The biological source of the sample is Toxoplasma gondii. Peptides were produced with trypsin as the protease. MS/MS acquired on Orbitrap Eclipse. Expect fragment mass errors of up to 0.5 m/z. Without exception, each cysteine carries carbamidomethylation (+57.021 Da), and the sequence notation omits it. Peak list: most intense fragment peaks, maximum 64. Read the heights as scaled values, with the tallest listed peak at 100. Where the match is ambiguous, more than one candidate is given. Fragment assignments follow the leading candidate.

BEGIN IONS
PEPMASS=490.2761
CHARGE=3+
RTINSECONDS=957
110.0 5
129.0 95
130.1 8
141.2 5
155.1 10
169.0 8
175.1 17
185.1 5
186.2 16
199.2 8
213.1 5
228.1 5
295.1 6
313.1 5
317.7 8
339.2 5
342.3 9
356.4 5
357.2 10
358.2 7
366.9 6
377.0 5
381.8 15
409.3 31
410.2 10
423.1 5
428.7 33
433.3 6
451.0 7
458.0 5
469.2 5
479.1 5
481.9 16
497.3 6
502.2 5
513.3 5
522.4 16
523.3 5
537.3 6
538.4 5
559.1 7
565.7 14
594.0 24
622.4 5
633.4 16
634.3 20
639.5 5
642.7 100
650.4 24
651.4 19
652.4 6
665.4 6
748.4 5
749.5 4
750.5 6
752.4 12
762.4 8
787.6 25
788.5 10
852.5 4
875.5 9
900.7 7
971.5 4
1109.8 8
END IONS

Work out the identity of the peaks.
y1 (175.1) | y3 (409.3) | y4 (522.4) | y5 (650.4) | y6 (787.6) | y7²⁺ (451.0) | y8 (971.5) | y10²⁺ (565.7) | y11²⁺ (594.0) | y12²⁺ (642.7) | y12³⁺ (428.7) | b2 (186.2) | b2-NH3 (169.0) | y12-H2O²⁺ or y5-NH3 (633.4) | immonium H (110.0) | y4+i (523.3) | y6+i (788.5)

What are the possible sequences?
{"GKPGASALHQLPHR": "99%"}

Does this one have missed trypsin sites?
The peptide contains none.

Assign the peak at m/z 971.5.
The ion y8 gives the peak at m/z 971.5; it corresponds to the last 8 residues (ALHQLPHR), charge 1+.

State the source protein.
Uncharacterized protein (TGME49_293550, A0A125YSG0), residues 351 to 364.

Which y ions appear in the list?
y1, y3, y4, y5, y6, y7, y8, y10, y11 and y12.